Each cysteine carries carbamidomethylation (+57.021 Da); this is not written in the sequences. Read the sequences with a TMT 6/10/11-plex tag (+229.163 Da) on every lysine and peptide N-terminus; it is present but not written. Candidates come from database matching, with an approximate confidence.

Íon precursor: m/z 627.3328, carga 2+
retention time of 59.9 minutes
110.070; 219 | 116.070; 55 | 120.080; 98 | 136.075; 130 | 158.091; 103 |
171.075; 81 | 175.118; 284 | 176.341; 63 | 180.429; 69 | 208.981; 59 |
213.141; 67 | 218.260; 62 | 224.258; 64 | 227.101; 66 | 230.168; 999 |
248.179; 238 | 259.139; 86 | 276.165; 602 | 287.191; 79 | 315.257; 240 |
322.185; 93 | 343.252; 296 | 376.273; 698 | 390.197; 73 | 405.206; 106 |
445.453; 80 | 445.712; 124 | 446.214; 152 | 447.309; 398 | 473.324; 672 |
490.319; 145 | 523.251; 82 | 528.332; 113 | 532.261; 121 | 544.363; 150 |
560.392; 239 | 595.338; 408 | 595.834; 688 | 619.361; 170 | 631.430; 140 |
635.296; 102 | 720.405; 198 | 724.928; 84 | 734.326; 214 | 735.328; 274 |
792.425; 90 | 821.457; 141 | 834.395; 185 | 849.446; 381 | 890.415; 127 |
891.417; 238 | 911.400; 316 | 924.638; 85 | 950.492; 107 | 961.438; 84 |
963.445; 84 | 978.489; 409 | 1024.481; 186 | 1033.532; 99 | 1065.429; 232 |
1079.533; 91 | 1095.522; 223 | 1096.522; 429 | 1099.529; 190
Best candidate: LFETEETR
Estimated confidence: 99%
Not ruled out: none close
PTMs: only the fixed ones; Formula: C52[13C]4H89N12[15N]O19; Monoisotopic mass: 1252.6502 Da; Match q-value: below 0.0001; Source protein: Lysine--tRNA ligase (KARS1, A0ABI7W7T6); Protein positions: 441-448; Residues the ladder does not order: none
Explained peaks:
  120.080 F immonium
  158.091 y1-17
  175.118 y1
  230.168 whole tag
  259.139 y2-17
  276.165 y2
  315.257 a1
  343.252 b1
  405.206 y3
  490.319 b2
  619.361 b3
  635.296 y5
  720.405 b4
  821.457 a5
  849.446 b5
  911.400 y7
  950.492 a6
  978.489 b6
  1079.533 b7

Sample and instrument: The sample material stems from Felis catus. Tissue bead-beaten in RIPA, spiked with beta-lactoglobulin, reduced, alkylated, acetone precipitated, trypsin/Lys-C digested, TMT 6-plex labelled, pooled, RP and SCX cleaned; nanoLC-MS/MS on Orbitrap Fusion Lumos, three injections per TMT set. Sample details: material: kidney cortex. Proteins were proteolysed with trypsin. The data come from Orbitrap Fusion Lumos.